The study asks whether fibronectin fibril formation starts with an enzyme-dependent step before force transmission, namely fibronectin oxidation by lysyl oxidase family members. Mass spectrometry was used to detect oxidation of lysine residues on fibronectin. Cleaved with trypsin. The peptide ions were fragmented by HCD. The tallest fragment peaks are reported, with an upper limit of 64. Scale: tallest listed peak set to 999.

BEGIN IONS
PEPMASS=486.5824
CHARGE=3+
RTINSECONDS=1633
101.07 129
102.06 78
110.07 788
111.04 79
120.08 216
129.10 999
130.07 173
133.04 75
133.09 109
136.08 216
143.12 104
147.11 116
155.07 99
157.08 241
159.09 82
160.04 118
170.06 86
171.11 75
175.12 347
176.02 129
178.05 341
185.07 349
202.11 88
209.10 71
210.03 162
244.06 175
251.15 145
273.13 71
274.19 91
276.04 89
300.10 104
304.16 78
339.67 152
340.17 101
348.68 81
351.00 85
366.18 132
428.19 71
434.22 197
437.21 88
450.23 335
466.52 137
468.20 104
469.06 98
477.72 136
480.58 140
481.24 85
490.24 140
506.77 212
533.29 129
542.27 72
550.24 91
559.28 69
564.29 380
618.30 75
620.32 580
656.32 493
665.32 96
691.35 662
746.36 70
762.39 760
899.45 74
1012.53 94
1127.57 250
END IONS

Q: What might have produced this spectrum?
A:
  KW(ox)DLHAASVVC(cam)R - 90%

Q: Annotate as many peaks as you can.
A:
110.07	imm H
133.04	imm C(cam)
159.09	imm W
175.12	y1
209.10	y3-NH3++
251.15	int. LH
339.67	b5-H2O++
340.17	b5-NH3++
348.68	b5++
366.18	int. DLH
428.19	b3-H2O
434.22	y3
437.21	int. DLHA
450.23	y8++
480.58	precursor-H2O+++
506.77	y9++
533.29	y4
542.27	b4-NH3
559.28	b4
564.29	y10++
620.32	y5
656.32	y11-H2O++
665.32	y11++
691.35	y6
762.39	y7
899.45	y8
1012.53	y9
1127.57	y10

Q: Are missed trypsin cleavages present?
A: 1 found, after K1.